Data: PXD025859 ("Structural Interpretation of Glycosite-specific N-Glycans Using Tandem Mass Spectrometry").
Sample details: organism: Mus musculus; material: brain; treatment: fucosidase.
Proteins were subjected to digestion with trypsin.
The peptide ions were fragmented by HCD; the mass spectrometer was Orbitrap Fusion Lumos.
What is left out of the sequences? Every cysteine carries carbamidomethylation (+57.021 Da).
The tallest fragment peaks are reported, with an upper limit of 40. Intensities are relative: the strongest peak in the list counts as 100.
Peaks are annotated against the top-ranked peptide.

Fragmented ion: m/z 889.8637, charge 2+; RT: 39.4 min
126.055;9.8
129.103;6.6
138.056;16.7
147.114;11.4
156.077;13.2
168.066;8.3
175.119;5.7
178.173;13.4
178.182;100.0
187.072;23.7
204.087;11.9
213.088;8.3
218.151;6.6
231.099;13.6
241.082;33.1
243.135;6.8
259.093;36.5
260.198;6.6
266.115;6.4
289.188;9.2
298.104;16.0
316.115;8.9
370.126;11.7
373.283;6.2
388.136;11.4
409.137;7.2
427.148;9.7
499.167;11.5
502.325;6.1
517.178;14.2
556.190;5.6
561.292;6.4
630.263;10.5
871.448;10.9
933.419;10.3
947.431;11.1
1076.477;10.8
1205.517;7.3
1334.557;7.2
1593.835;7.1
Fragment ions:
147.114  y1 +K
218.151  y2 +A
289.188  y3 +A
561.292  y5 +EE(+14.02)
947.431  y9
1076.477  y10 +E
1205.517  y11 +E
1334.557  y12 +E
259.093  b2 +EE
316.115  b3 +G
129.103  y1-H2O
241.082  b2-H2O
298.104  b3-H2O
427.148  b4-H2O
556.190  b5-H2O
231.099  a2
370.126  int EEE-H2O
388.136  int EEE
517.178  int EEEE
Top candidate: EEGEEEEGAEEEE(+14.02)AAK (tentative, 40%); EEGEEEEGAEEE(+14.02)EAAK (tentative, 40%)
Precursor neutral mass: 1777.713 Da